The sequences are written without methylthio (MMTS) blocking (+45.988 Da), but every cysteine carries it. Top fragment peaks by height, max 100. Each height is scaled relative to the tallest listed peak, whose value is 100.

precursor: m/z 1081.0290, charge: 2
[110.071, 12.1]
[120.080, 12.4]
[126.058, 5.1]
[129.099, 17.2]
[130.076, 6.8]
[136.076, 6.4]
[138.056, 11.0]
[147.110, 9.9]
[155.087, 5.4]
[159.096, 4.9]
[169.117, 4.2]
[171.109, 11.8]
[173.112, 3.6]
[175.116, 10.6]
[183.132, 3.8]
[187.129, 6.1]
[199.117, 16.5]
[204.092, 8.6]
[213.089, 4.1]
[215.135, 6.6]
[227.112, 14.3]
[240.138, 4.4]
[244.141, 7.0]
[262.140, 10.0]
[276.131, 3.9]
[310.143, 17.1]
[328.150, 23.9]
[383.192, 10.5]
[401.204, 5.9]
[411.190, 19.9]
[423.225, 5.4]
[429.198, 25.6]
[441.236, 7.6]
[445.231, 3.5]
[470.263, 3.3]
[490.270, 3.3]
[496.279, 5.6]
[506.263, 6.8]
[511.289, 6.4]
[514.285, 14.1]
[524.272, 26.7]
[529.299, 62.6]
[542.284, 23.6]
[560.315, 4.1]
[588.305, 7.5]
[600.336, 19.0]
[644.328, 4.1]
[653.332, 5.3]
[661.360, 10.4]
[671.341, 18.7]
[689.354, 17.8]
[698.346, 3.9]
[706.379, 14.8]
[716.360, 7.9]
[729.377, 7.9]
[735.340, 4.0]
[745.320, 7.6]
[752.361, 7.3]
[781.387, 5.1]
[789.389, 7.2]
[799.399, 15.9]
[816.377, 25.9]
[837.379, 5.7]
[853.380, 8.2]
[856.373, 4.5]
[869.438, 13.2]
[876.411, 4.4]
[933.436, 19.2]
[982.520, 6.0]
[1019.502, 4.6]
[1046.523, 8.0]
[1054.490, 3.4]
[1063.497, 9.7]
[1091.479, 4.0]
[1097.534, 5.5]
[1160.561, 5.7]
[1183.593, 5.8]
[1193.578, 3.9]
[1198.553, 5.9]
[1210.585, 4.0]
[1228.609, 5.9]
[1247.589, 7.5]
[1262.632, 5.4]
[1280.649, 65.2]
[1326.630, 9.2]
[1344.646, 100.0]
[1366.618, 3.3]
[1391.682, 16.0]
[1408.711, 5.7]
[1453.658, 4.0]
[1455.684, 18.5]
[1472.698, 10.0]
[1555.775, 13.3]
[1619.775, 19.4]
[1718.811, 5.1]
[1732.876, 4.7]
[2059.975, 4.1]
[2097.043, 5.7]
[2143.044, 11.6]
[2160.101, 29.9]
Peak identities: 120.080 F immonium, 147.110 y1, 171.109 a2, 262.140 y2, 310.143 b3-H2O, 328.150 b3, 383.192 internal-PGID, 401.204 a4, 411.190 b4-H2O, 429.198 b4, 441.236 internal-PETL, 490.270 internal-TLFQ, 511.289 y5-H2O, 514.285 a5, 524.272 b5-H2O, 529.299 y5, 542.284 b5, 588.305 internal-PETLF, 600.336 y6, 661.360 a6, 671.341 b6-H2O, 689.354 b6, 716.360 internal-PETLFQ, 729.377 y7, 799.399 b7-H2O, 869.438 y9-CH4SO, 876.411 y8, 933.436 y9, 982.520 y10-CH4SO, 1046.523 y10, 1097.534 b10-H2O, 1160.561 y11, 1183.593 y12-CH4SO, 1228.609 b11, 1247.589 y12, 1280.649 y13-CH4SO, 1326.630 y13-H2O, 1344.646 y13, 1408.711 y14-CH4SO, 1455.684 y14-NH3, 1472.698 y14, 1555.775 y15-CH4SO, 1619.775 y15, 1732.876 y16, 2059.975 y19
First choice: TPETLFQPSNIGM(+15.99)EAPGIDK
Conf.: very strong, 99%
Calculated monoisotopic mass: 2160.0409 Da; Error: +1.2 ppm; Share of listed intensity explained: 64%; Backbone bonds with an ion: 16 of 19; Neutral mass: 2160.043 Da

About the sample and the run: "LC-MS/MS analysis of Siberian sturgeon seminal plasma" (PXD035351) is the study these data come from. Sample source (organism): Acipenser baerii. Experimental condition: material: seminal plasma; treatment: LH-RH injection. Enzyme used for proteolysis: trypsin. The instrument used was Orbitrap Exploris 480.